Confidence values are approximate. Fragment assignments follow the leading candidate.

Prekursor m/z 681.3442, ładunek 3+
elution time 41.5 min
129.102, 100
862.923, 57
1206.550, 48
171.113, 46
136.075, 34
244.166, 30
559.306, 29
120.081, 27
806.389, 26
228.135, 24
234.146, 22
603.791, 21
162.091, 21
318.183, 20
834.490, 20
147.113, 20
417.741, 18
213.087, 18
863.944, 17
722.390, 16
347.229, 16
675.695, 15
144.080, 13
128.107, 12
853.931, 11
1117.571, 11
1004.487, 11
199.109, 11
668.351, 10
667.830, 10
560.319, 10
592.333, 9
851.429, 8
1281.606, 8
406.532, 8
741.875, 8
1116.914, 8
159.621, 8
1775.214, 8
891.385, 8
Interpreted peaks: y1+ at 147.113; y2+ at 234.146; y3+ at 347.229; y5+ at 559.306; y7+ at 851.429; y10+ at 1206.550; y10++ at 603.791; y11++ at 667.830; y13++ at 806.389; y14++ at 862.923; b2+ at 318.183; y1-H2O+ at 129.102; y14-H2O++ at 853.931; a1+ at 162.091; int(PD) at 213.087; int(LN) at 228.135; F immonium at 120.081; Y immonium at 136.075
Peptide: (+42.01)-FKLNYKPEEEYPDLSK
P(correct): 0.98
Theoretical neutral mass: 2041.0044 Da | Intensity explained: 63% | Backbone bonds with an ion: 9 of 15 | Source protein: Creatine kinase M-type (CKM, P06732) | Measured neutral mass: 2041.011 Da | Order taken from the database: F1-K2, N4-Y5, P7-E9, E10-Y11, P12-D13

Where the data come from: Organism(s): Homo sapiens. Cleavage enzyme: trypsin. Spectra were acquired by HCD fragmentation.